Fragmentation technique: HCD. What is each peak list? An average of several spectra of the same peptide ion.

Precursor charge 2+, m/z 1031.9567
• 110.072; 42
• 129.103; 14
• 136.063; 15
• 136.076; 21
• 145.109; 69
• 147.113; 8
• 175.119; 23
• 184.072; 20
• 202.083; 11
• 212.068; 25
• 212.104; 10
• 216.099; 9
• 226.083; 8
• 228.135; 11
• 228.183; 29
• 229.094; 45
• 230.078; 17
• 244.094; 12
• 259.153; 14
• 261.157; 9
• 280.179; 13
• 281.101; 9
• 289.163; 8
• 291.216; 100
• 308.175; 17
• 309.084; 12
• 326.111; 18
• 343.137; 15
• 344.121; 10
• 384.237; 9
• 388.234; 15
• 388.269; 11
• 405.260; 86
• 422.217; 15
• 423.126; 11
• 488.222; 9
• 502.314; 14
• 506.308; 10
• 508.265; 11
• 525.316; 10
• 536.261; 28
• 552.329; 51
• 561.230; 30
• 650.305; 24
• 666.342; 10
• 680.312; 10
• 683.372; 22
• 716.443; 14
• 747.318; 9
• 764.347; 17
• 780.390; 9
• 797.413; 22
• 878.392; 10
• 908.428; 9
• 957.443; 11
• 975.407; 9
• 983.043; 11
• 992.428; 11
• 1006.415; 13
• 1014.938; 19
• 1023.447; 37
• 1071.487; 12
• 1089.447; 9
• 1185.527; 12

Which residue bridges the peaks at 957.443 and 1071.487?
Gap 114.044: asparagine (N), residue mass 114.043.

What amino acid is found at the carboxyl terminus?
The residue is lysine (K).

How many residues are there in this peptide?
14 residues.

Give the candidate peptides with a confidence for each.
[+144.1021]-YNNNNNNNC[+57.0215]NMFNK[+144.1021]
ID confidence: 0.99

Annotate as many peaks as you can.
y1 (291.216) | y2 (405.260) | y3 (552.329) | y4 (683.372) | y5 (797.413) | y6 (957.443) | y7 (1071.487) | y8 (1185.527) | b1 (308.175) | b2 (422.217) | b3 (536.261) | b4 (650.305) | b5 (764.347) | b6 (878.392) | b7 (992.428) | y2-17 (388.234) | y4-17 (666.342) | y5-17 (780.390) | b5-17 (747.318) | b7-17 (975.407) | b8-17 (1089.447) | a1 (280.179) | a3 (508.265) | parent-17^2+ (1023.447) | internal NN (229.094) | internal NNN (343.137) | imm(Y) (136.076) | whole tag (145.109)

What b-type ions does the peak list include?
b1, b2, b3, b4, b5, b6 and b7.

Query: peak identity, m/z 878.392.
The identity of the m/z 878.392 peak is b6: the first 6 residues (YNNNNN), charge 1+.

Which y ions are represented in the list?
y1, y2, y3, y4, y5, y6, y7 and y8.